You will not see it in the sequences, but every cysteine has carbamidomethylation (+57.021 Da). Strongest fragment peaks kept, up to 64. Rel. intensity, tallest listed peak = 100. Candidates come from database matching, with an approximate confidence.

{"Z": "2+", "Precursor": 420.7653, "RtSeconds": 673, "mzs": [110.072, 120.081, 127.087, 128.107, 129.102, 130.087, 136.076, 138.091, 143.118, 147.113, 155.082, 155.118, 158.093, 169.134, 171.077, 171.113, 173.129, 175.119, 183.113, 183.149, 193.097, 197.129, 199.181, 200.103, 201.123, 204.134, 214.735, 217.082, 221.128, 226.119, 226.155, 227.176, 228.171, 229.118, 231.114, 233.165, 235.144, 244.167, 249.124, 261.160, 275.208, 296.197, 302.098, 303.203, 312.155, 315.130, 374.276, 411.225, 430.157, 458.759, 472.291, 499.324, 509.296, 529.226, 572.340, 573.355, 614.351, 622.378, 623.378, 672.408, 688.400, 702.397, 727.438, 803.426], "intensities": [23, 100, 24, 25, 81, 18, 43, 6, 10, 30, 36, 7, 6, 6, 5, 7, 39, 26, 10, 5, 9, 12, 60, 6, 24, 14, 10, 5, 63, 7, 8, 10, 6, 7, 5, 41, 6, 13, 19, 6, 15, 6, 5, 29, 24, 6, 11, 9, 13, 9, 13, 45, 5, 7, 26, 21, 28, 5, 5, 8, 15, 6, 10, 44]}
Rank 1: IIDPVVGK
Assignment confidence: 0.99
PTMs: none; Molecular formula: C39H69N9O11; Precursor mass error: +5.2 ppm; Neutral mass: 839.516 Da; Stretches of unproven order: P4-V5
Annotated peaks: 147.113 y_1, 204.134 y_2, 303.203 y_3, 499.324 y_5, 614.351 y_6, 727.438 y_7, 227.176 b_2, 129.102 y_1-H2O, 130.087 y_1-NH3, 199.181 a_2, 296.197 internal PVV, 312.155 internal DPV, 411.225 internal DPVV

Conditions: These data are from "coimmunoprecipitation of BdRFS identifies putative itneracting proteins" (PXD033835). The biological material was derived from Brachypodium distachyon. Sample conditions: material: leaf; health: healthy; extract: co-immunoprecipitation eluate, in-gel trypsin digest. Proteolytic enzyme: trypsin. The spectra come from Q Exactive HF, and fragmentation was by HCD.